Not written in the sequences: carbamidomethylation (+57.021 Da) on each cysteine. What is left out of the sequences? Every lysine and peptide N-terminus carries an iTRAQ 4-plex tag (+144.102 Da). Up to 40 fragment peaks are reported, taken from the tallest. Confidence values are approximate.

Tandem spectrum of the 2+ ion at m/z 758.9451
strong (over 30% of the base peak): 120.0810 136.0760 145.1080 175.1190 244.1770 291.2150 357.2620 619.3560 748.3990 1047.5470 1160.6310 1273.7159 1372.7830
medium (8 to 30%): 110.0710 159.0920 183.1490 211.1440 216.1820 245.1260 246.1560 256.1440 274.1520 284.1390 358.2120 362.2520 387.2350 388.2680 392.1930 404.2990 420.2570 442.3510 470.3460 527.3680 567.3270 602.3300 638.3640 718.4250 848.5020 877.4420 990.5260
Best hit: VLLGIEEPLFSR (firm)
Formula: C68[13C]3H117N16[15N]O19; Calculated monoisotopic mass: 1515.8783 Da; Error: -1.7 ppm; Cleavages seen: 8 of 11; Source protein: Sterile alpha motif domain-containing protein 15 (Samd15, F6XZJ7); Organism: Mus musculus; Order not fixed by the main ion series: P8-S11
Fragment assignments:
m/z 175.1190: y1
m/z 619.3560: y5
m/z 748.3990: y6
m/z 877.4420: y7
m/z 990.5260: y8
m/z 1047.5470: y9
m/z 1160.6310: y10
m/z 1273.7159: y11
m/z 244.1770: b1
m/z 357.2620: b2
m/z 470.3460: b3
m/z 527.3680: b4
m/z 245.1260: y2-NH3
m/z 392.1930: y3-NH3
m/z 602.3300: y5-NH3
m/z 216.1820: a1
m/z 442.3510: a3
m/z 183.1490: PL-CO internal
m/z 211.1440: PL internal
m/z 358.2120: PLF internal
m/z 120.0810: imm. F
m/z 145.1080: intact tag

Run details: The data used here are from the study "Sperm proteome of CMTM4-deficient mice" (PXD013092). The sample was obtained from Mus musculus. The sample: material: sperm; itraq mix: Cmtm4 knockout and wild type. The proteins were cleaved with trypsin. Run on Q Exactive.